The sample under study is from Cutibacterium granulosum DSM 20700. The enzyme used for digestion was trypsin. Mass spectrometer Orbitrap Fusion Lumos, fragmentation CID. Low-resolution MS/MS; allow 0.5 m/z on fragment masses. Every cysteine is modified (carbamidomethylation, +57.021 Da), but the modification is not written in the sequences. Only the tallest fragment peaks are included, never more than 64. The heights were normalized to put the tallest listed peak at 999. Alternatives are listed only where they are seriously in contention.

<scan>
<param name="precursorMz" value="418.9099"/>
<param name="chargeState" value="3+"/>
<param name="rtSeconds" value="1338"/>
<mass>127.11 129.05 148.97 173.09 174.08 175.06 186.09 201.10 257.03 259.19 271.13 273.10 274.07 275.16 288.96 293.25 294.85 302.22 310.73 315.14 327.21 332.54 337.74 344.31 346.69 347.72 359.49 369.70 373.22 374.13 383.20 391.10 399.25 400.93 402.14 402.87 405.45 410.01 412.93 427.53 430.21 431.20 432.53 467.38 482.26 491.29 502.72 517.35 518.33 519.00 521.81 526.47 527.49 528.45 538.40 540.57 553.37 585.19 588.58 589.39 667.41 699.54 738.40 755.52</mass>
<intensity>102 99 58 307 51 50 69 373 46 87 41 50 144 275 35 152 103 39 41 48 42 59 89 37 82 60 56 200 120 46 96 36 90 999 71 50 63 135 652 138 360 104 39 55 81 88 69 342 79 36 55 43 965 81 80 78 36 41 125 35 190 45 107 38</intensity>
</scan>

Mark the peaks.
| m/z | ion |
|---|---|
| 274.07 | y2 +VR |
| 373.22 | y3 +V |
| 430.21 | y4 +G |
| 517.35 | y5 +S |
| 259.19 | y5²⁺ |
| 294.85 | y6²⁺ +A |
| 186.09 | b2 +GK |
| 129.05 | b3²⁺ +A |
| 467.38 | b5 +PI |
| 538.40 | b6 +A |
| 667.41 | b7 +E |
| 738.40 | b8 +A |
| 369.70 | b8²⁺ |
| 482.26 | b11-H2O²⁺ |
| 431.20 | y4 iso1 |
| 518.33 | y5 iso1 |

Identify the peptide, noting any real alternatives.
GKAPIAEASGVVR [confident]

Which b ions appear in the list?
b2, b3, b5, b6, b7 and b8.